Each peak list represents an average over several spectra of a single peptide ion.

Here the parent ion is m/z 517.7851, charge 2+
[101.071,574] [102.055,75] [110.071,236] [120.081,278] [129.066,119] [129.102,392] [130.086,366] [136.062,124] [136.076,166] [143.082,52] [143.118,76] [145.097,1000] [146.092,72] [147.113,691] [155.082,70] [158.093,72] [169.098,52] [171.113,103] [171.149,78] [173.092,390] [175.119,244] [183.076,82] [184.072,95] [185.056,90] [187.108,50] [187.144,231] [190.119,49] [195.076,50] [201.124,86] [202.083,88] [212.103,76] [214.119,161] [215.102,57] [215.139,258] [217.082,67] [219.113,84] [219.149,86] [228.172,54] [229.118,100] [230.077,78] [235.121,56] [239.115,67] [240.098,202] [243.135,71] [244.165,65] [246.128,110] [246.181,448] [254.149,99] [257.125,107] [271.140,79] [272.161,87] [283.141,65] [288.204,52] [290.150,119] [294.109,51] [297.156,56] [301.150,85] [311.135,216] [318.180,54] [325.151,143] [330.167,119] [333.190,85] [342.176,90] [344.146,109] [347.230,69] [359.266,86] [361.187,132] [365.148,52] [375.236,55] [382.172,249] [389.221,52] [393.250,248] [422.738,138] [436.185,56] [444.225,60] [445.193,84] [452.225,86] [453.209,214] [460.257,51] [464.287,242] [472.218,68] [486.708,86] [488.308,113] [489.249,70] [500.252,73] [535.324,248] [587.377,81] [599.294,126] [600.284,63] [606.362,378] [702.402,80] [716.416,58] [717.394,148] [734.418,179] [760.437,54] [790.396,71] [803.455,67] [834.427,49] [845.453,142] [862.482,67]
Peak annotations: 147.113: y1 +K, 246.181: y2 +V, 393.250: y3 +F, 464.287: y4 +A, 535.324: y5 +A, 606.362: y6 +A, 734.418: y7 +Q, 862.482: y8 +Q, 173.092: b2 +TA, 301.150: b3 +Q, 129.102: y1-H2O, 130.086: y1-NH3, 228.172: y2-H2O, 375.236: y3-H2O, 717.394: y7-NH3, 845.453: y8-NH3, 155.082: b2-H2O, 283.141: b3-H2O, 145.097: a2, 214.119: internal AAA, 271.140: internal QAA, 290.150: internal AAF, 318.180: internal AFV, 342.176: internal QAAA, 361.187: internal AAAF, 389.221: internal AAFV, 101.071: immonium Q, 120.081: immonium F
Suggested sequence: TAQQAAAFVK - almost certain
PTMs: none; Formula: C46H75N13O14; Calculated monoisotopic mass: 1033.5556 Da

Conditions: Species sampled: Escherichia coli. How were the ions fragmented? By HCD.